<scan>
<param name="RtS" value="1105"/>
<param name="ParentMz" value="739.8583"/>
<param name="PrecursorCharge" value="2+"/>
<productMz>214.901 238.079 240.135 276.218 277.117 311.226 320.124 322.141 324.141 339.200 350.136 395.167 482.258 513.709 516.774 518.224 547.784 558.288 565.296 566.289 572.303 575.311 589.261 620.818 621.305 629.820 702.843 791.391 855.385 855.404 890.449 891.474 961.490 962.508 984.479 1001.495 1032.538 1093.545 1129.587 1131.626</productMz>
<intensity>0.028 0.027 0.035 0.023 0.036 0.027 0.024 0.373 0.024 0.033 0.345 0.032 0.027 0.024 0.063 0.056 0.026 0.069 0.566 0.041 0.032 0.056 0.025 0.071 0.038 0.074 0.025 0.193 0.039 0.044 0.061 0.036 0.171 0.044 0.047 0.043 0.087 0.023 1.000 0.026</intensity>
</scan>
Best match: [+57.0215]-YEPAAVSEQGDKK
Estimated confidence: 0.85
Other candidates: other (0.15)
PTMs: carbamidomethylation on the N-terminus; Elemental formula: C63H99N17O24; Calculated mass: 1477.7049 Da; Explained intensity: 83%; Protein match: Sodium/potassium-transporting ATPase subunit alpha-1 (ATP1A1, P05023); Organism: Homo sapiens; Neutral mass: 1477.702 Da
Interpreted peaks: 575.31 -> y5; 791.39 -> y7; 890.45 -> y8; 961.49 -> y9; 1032.54 -> y10; 516.77 -> y10 2+; 1129.59 -> y11; 565.30 -> y11 2+; 629.82 -> y12 2+; 350.14 -> b2; 518.22 -> b4; 589.26 -> b5; 558.29 -> y5-NH3; 620.82 -> y12-H2O 2+; 621.31 -> y12-NH3 2+; 322.14 -> a2; 240.14 -> int. PAA; 339.20 -> int. PAAV

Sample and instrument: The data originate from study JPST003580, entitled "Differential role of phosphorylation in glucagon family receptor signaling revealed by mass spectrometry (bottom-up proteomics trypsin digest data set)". The sample was taken from Homo sapiens. The sample: strain: FreeStyle 293-F; material: cells; treatment: vehicle (DMSO); time: 10 min. Peptides were generated by digestion with trypsin.